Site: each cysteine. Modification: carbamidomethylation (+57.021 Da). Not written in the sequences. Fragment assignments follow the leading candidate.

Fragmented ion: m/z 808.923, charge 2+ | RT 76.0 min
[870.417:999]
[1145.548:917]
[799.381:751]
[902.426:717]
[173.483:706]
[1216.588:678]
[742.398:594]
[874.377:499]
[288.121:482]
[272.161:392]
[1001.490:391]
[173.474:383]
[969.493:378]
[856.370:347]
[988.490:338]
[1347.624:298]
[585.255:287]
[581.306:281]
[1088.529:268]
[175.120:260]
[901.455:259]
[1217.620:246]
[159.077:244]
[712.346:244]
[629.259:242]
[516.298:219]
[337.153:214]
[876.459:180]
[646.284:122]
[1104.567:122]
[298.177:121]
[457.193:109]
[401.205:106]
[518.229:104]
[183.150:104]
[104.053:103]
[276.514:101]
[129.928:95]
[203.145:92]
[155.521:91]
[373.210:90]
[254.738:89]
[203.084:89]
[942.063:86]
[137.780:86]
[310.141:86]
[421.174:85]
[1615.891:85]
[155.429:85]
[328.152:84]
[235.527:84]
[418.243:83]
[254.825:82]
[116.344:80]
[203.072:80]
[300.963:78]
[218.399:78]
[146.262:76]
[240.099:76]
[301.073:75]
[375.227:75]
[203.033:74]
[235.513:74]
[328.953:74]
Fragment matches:
y3	375.23
b2	159.08
b3	288.12
b4	401.21
b7	742.40
b10	1001.49
a4	373.21
Peptide call: TGEIIDLGSDAGIIDK - highly likely
Matched intensity: 13%
Bonds covered: 6 of 15
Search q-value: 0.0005
Protein: Protein RecA (recA, P62214)
Position in protein: 279-294
Measured neutral mass: 1615.831 Da
Order taken from the database: T1-G2, I5-L7, G8-D10, A11-I13, I14-K16
Looks chimeric with: QPQYEPMPTEEQVASMYAATR/3 at m/z 809.70, with y1 175.12, y4 418.24, y5 581.31, b5 646.28, y6 712.35, y7 799.38, y8 870.42, b7 874.38, y9 969.49

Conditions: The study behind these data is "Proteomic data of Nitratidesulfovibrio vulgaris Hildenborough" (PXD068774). The biological source of the sample is Nitratidesulfovibrio vulgaris str. Hildenborough. Experimental condition: strain: Hildenborough DSM 644; material: whole cell pellet; treatment: no sulfamethoxazole; dose: 0 µM; medium: hydrogen, acetate, sulfate; time: day 31, late stationary phase; extract: tryptic digest of crude extract. Protease for the digest: trypsin. Run on Orbitrap Fusion, fragmented with HCD.